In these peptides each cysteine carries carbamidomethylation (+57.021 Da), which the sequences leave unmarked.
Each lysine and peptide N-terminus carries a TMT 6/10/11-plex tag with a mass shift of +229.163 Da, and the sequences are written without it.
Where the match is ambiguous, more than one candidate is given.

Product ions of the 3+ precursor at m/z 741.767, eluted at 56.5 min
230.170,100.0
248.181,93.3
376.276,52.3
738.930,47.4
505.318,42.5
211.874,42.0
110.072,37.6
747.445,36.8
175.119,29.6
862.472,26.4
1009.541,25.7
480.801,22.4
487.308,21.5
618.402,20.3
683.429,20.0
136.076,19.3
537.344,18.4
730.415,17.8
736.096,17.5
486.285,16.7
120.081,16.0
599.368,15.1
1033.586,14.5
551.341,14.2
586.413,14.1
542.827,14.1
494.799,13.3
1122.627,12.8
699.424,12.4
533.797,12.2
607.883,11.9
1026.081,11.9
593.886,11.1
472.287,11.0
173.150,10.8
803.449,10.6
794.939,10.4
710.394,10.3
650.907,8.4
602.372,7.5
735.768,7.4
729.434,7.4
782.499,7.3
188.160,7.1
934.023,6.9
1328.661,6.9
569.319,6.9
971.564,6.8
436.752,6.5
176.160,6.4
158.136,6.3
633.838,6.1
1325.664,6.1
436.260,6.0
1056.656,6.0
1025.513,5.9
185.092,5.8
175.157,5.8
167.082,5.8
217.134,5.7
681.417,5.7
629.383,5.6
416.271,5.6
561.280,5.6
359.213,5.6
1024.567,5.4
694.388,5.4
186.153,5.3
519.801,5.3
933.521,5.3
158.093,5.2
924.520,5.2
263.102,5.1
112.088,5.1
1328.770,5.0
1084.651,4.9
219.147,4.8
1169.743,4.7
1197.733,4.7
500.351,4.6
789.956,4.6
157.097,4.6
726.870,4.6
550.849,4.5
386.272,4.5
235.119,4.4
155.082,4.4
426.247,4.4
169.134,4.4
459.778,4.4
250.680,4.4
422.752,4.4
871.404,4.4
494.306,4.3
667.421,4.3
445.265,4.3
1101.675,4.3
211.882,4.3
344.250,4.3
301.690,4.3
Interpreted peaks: 376.276 -> y1, 505.318 -> y2, 618.402 -> y3, 747.445 -> y4, 862.472 -> y5, 1009.541 -> y6, 1122.627 -> y7, 386.272 -> b1, 445.265 -> b5^2+, 494.799 -> b6^2+, 1101.675 -> b7, 551.341 -> b7^2+, 607.883 -> b8^2+, 681.417 -> b9^2+, 738.930 -> b10^2+, 803.449 -> b11^2+, 924.520 -> b13^2+, 487.308 -> y2-18, 729.434 -> y4-18, 730.415 -> y4-17, 436.260 -> b5-18^2+, 436.752 -> b5-17^2+, 971.564 -> b6-17, 486.285 -> b6-17^2+, 1084.651 -> b7-17, 542.827 -> b7-17^2+, 1197.733 -> b8-17, 599.368 -> b8-17^2+, 794.939 -> b11-17^2+, 735.768 -> precursor-18^3+, 736.096 -> precursor-17^3+, 263.102 -> internal-FD, 112.088 -> Imm-R-17, 120.081 -> Imm-F, 136.076 -> Imm-Y, 230.170 -> whole tag
Best match: RRPYSVILFDEIEK
Match probability: 0.99
PTMs: only the fixed ones
Chemical formula: C97[13C]8H169N23[15N]2O27
Intensity explained: 50%
Backbone bonds with an ion: 10 of 13
Stretches of unproven order: R2-S5

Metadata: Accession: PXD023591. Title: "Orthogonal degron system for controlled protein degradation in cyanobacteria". Taxonomy: Synechococcus elongatus PCC 7942 = FACHB-805. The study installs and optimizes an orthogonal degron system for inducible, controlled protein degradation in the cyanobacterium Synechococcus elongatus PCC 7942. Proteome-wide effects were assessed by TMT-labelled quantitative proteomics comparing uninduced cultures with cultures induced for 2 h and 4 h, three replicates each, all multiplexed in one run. Recorded for this sample: strain: PCC 7942; method: TMT labelling, nanoLC-MS/MS Q Exactive HF-X, HCD DDA; mixed conditions: uninduced, 2 h induced, 4 h induced degron system (3 replicates each). The protease used was trypsin.